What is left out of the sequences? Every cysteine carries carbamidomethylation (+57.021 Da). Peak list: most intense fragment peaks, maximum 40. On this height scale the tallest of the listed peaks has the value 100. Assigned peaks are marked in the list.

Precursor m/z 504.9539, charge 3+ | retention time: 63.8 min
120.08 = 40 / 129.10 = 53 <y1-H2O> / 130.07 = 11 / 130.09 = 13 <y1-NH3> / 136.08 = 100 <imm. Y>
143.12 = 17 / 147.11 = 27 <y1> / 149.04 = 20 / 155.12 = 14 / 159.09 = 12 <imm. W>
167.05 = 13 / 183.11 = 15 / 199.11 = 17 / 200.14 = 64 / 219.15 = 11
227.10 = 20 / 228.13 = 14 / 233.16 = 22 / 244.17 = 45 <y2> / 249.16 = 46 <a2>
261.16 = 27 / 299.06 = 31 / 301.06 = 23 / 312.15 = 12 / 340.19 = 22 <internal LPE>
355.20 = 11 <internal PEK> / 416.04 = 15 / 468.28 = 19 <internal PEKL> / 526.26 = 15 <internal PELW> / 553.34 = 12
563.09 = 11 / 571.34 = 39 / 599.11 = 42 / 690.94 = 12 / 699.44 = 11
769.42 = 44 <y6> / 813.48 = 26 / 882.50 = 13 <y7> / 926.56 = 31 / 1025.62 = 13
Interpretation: LYPEKLPELWPK
Match probability: 90%
Formula: C75H113N15O18 | Error: +0.7 ppm | Bond coverage: 4 of 11 | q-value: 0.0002 | Protein: GTP cyclohydrolase 1 (LOC552075, A0A7M7RCS3) | Position in protein: 206-217
Probable co-eluting peptide: NILFVINKPDVLK [z=3] - 228.13 b2 | 571.34 y5 | 699.44 y6 | 813.48 y7 | 926.56 y8

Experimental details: The origin of the sample is Apis mellifera. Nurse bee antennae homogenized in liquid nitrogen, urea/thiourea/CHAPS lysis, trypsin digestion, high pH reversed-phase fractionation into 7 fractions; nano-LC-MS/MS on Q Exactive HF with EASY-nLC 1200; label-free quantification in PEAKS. Protease: trypsin.